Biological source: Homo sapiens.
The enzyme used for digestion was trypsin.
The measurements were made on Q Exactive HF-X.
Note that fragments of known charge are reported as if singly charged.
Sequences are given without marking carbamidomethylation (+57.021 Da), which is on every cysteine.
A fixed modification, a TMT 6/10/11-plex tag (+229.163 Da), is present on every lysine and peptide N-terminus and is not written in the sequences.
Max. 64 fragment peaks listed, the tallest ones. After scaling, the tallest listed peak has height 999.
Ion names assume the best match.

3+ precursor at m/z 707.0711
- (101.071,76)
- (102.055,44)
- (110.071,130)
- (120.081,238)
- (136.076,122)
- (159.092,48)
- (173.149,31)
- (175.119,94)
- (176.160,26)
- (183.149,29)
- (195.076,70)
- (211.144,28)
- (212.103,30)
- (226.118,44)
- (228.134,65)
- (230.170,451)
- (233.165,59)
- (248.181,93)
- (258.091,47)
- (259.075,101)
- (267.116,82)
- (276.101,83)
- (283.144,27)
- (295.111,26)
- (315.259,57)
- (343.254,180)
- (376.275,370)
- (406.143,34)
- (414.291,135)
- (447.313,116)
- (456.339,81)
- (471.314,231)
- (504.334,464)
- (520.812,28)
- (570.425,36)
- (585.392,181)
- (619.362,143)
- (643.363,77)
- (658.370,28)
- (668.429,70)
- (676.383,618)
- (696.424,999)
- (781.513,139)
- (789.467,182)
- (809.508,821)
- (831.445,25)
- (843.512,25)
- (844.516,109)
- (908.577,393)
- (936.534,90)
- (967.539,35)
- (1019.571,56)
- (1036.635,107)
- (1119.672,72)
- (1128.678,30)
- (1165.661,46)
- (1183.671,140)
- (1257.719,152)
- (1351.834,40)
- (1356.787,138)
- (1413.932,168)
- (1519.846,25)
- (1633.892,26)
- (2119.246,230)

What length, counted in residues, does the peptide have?
It has 16 residues.

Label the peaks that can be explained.
376.275 = y(1) +K, 447.313 = y(2) +A, 504.334 = y(3) +G, 619.362 = y(4) +D, 676.383 = y(5) +G, 789.467 = y(6) +I, 936.534 = y(7) +F, 343.254 = b(1) +L, 414.291 = b(2) +A, 471.314 = b(3) +G, 696.424 = b(5) +PQ, 809.508 = b(6) +L, 908.577 = b(7) +V, 1036.635 = b(8) +Q, 1183.671 = b(9) +M(ox), 658.370 = y(5)-H2O, 1019.571 = y(8)-CH4SO, 1119.672 = b(9)-CH4SO, 1165.661 = b(9)-H2O, 315.259 = a(1), 668.429 = a(5), 781.513 = a(6), 226.118 = internal PQ, 228.134 = internal VQ, 267.116 = internal M(ox)F-CO, 276.101 = internal QM(ox), 295.111 = internal M(ox)F, 101.071 = imm(Q), 120.081 = imm(F), 230.170 = tag ion

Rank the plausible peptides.
* LAGPQLVQM(ox)FIGDGAK: 99%

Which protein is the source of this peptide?
26S proteasome regulatory subunit 6A (PSMC3, P17980), residues 251 to 266.

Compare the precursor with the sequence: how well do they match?
The computed m/z is 707.0710; the error is therefore +0.1 ppm.